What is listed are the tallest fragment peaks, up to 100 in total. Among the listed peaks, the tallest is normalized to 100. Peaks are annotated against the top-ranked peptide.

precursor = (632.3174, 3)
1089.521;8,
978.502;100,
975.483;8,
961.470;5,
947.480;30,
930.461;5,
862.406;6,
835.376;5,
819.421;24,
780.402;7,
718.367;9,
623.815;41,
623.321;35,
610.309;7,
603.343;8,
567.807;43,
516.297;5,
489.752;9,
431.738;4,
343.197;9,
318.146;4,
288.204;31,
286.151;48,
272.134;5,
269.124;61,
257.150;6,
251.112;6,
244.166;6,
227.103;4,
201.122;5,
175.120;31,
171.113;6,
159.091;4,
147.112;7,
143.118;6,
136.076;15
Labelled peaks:
175.120,y1 +R
288.204,y2 +L
603.343,y5 +SID
718.367,y6 +D
819.421,y7 +T
947.480,y8 +Q
835.376,b7
623.815,y11-18^2
251.112,b4-17^2
930.461,b8-18
318.146,int(LM(ox)G)
343.197,int(IQT)
Interpretation: M(ox)KQNLM(ox)GIQTDSIDLR
Est. probability: 90%
PTMs: oxidation on M1 and oxidation on M6 | Molecular formula: C77H135N23O28S2 | Mass error: +0.8 ppm | Explained intensity: 33% | Bond coverage: 7 of 15 | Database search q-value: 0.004 | Protein: PIH1 domain-containing protein 2 (PIH1D2, Q8WWB5) | Precursor neutral mass: 1893.930 Da

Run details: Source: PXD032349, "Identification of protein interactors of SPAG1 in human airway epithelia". Organism(s): Homo sapiens. Digestion protease: trypsin. Peptides were fragmented with HCD and the spectra were recorded on Q Exactive HF.